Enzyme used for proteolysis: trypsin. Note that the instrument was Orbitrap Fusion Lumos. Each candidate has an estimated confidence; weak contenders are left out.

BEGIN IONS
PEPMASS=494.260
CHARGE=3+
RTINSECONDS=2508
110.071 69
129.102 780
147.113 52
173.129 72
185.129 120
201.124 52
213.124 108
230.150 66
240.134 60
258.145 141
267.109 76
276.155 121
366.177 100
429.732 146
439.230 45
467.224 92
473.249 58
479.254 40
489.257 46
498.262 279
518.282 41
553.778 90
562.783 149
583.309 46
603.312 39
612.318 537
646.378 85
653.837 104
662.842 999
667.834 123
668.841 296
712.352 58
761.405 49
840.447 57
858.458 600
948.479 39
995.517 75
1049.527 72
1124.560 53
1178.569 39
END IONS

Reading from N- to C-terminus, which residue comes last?
Lysine, K.

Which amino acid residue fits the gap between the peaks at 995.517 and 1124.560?
The step is 129.043; glutamate (E) has residue mass 129.043 and matches it.

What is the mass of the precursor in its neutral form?
It is 1479.758 Da, since (m/z − 1.00728) × 3 gives that value.

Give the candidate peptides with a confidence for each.
#1 (+57.02)-VTVEHPDKLEEK | 85%

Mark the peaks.
147.113: y1, 276.155: y2, 518.282: y4, 646.378: y5, 761.405: y6, 858.458: y7, 429.732: y7 2+, 995.517: y8, 498.262: y8 2+, 1124.560: y9, 562.783: y9 2+, 612.318: y10 2+, 662.842: y11 2+, 258.145: b2, 603.312: b10 2+, 667.834: b11 2+, 840.447: y7-H2O, 489.257: y8-H2O 2+, 553.778: y9-H2O 2+, 653.837: y11-H2O 2+, 240.134: b2-H2O, 129.102: a1, 230.150: a2, 173.129: internal-TV-CO, 201.124: internal-TV, 267.109: internal-EH, 366.177: internal-VEH, 467.224: internal-TVEH, 583.309: internal-PDKLE, 712.352: internal-PDKLEE, 110.071: imm H

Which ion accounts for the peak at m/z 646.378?
m/z 646.378 is labelled y5, which refers to the last 5 residues (KLEEK), charge 1+.

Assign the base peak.
Peak m/z 662.842 -> y11 2+: the last 11 residues (TVEHPDKLEEK), charge 2+.

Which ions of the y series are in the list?
y1, y2, y4, y5, y6, y7, y8, y9, y10 and y11.